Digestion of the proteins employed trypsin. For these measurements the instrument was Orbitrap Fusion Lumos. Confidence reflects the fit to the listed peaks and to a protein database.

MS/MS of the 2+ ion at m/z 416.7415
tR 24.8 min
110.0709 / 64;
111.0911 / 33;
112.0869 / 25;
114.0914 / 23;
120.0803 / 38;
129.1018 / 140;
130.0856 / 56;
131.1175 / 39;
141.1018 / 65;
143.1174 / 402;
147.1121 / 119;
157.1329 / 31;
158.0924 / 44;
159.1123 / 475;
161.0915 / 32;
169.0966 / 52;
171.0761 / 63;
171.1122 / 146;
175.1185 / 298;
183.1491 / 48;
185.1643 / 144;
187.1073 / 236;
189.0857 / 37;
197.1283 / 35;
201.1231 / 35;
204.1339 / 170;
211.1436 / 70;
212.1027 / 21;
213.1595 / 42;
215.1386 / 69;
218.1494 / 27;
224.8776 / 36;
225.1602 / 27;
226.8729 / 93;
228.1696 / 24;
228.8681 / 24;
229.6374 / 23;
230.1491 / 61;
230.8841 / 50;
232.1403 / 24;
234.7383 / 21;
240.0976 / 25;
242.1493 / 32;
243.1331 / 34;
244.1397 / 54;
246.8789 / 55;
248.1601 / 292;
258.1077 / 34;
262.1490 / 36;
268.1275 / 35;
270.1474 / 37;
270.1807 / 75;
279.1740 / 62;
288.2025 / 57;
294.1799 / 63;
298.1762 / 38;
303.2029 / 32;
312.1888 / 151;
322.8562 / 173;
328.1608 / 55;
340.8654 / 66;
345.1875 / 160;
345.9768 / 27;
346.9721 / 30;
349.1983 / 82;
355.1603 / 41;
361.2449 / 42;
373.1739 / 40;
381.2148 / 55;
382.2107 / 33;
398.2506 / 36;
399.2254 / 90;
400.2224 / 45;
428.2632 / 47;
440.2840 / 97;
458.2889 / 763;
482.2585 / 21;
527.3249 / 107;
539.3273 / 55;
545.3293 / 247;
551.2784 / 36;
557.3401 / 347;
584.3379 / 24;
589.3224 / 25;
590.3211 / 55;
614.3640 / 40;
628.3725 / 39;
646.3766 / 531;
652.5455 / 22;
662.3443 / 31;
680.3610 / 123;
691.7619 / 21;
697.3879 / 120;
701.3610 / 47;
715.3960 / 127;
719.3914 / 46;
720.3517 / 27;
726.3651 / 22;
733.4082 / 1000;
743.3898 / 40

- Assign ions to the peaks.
  y1-H2O = 129.1018, y1-NH3 = 130.0856, y1 = 147.1121, a2 = 159.1123, int(ST-CO) = 161.0915, b2-H2O = 169.0966, int(ST-H2O) = 171.0761, int(PL-CO) = 183.1491, b2 = 187.1073, int(ST) = 189.0857, int(LT-H2O) = 197.1283, int(PL) = 211.1436, int(LT) = 215.1386, y2-H2O = 230.1491, y2 = 248.1601, b3-H2O = 270.1474, int(PLT-H2O) = 294.1799, int(SPL) = 298.1762, int(PLT) = 312.1888, y3 = 361.2449, int(STSP) = 373.1739, int(TSPL) = 399.2254, y4-H2O = 440.2840, y5 = 545.3293, y6 = 646.3766, y7-H2O = 715.3960, y7 = 733.4082

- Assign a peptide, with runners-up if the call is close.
    VSTSPLTK | confident

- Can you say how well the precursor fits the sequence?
  The error is -2.1 ppm, given a calculated m/z of 416.7424.

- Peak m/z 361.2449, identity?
  The ion y3 gives the peak at m/z 361.2449; it corresponds to the last 3 residues (LTK), charge 1+.